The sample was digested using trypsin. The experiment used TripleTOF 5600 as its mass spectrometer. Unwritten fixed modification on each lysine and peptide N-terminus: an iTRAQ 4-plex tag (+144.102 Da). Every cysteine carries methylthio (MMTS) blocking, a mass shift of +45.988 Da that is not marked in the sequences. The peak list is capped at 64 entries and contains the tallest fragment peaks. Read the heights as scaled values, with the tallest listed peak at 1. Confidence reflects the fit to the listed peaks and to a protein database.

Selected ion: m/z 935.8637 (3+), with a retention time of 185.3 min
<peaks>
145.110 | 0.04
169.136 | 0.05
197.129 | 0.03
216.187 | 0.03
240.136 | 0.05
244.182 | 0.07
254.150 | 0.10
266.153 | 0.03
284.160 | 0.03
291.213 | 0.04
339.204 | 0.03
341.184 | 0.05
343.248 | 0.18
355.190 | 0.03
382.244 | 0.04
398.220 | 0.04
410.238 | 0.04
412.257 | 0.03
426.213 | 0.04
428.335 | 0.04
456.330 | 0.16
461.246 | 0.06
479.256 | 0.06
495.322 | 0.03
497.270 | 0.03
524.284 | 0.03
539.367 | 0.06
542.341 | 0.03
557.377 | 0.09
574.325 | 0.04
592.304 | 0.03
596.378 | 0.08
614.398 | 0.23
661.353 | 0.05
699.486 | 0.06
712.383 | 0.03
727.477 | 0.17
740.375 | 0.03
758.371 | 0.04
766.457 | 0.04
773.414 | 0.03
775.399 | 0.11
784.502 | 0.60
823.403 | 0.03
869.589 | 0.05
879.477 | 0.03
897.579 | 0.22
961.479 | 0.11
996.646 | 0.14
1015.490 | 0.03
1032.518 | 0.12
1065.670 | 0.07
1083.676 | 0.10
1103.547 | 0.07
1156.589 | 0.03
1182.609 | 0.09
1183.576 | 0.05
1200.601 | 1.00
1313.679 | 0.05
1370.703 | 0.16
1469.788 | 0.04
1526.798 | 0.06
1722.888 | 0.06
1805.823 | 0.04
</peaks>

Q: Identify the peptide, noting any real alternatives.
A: VVITGLGIVSPVGVGIPAAWNSITQGR
Confidence in the match: firm, 99%
Runners-up: none close

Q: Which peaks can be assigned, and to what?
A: 1200.60 is y(11), 784.50 is b(7), 614.40 is b(5), 897.58 is b(8), 343.25 is b(2), 727.48 is b(6), 456.33 is b(3), 1370.70 is y(13), 996.65 is b(9), 1032.52 is y(9), 775.40 is y(7), 961.48 is y(8), 1083.68 is b(10), 254.15 is int PVG, 557.38 is b(4), 1182.61 is y(11)-H2O, 596.38 is b(5)-H2O, 244.18 is b(1), 1065.67 is b(10)-H2O, 1103.55 is y(10), 461.25 is y(4), 1526.80 is y(15), 539.37 is b(4)-H2O, 699.49 is a(6), 1722.89 is y(17), 1313.68 is y(12), 661.35 is y(6), 869.59 is a(8), 1183.58 is y(11)-NH3, 145.11 is tag ion, 426.21 is int PAAW, 1469.79 is y(14), 758.37 is y(7)-NH3, 410.24 is int PVGVG, 574.33 is y(5), 428.34 is a(3), 197.13 is int PV, 592.30 is y(11)-NH3²⁺, 1015.49 is y(9)-NH3, 284.16 is int VSP, 216.19 is a(1)

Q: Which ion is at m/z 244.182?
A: m/z 244.182 is assigned as b(1), that is, the first residue (V), charge 1+.

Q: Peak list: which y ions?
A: y4, y5, y6, y7, y8, y9, y10, y11, y12, y13, y14, y15 and y17.

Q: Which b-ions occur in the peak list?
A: b1, b2, b3, b4, b5, b6, b7, b8, b9 and b10.